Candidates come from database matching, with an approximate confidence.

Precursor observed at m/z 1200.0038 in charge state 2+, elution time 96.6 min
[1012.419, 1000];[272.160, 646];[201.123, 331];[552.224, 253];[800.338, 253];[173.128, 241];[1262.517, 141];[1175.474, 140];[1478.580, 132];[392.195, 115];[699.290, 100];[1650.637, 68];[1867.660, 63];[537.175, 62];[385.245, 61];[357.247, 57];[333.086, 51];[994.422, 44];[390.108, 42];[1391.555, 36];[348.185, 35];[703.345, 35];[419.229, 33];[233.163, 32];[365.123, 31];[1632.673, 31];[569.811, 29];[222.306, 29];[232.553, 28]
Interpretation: TVALFGC(cam)GDSESYPDTFC(cam)GGMK (0.99)
Mods: carbamidomethylation on C7 and carbamidomethylation on C18
Formula: C102H151N25O36S3
Calculated monoisotopic mass: 2397.9916 Da
Error: +0.6 ppm
Explained intensity: 92%
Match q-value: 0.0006
Precursor neutral mass: 2397.993 Da
Stretches of unproven order: T1-V2, G6-C7, G8-D9, P14-D15, G19-K22
Marked peaks:
[1012.419, 1000] (y9+);[272.160, 646] (b3+);[201.123, 331] (b2+);[552.224, 253] (y5+);[800.338, 253] (y7+);[173.128, 241] (a2+);[1262.517, 141] (y11+);[1175.474, 140] (y10+);[1478.580, 132] (y13+);[392.195, 115] (y4+);[699.290, 100] (y6+);[1650.637, 68] (y15+);[1867.660, 63] (y17+);[537.175, 62] (unassigned);[385.245, 61] (b4+);[357.247, 57] (a4+);[333.086, 51] (internal C(cam)GD);[994.422, 44] (y9-H2O+);[390.108, 42] (internal GC(cam)GD);[1391.555, 36] (y12+);[348.185, 35] (unassigned);[703.345, 35] (unassigned);[419.229, 33] (unassigned);[233.163, 32] (unassigned);[365.123, 31] (internal FGC(cam));[1632.673, 31] (unassigned);[569.811, 29] (unassigned);[222.306, 29] (unassigned);[232.553, 28] (unassigned)

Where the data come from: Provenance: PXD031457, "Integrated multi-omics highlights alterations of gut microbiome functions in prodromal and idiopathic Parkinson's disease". The enzyme used for digestion was trypsin. The experiment used Q Exactive HF as its mass spectrometer.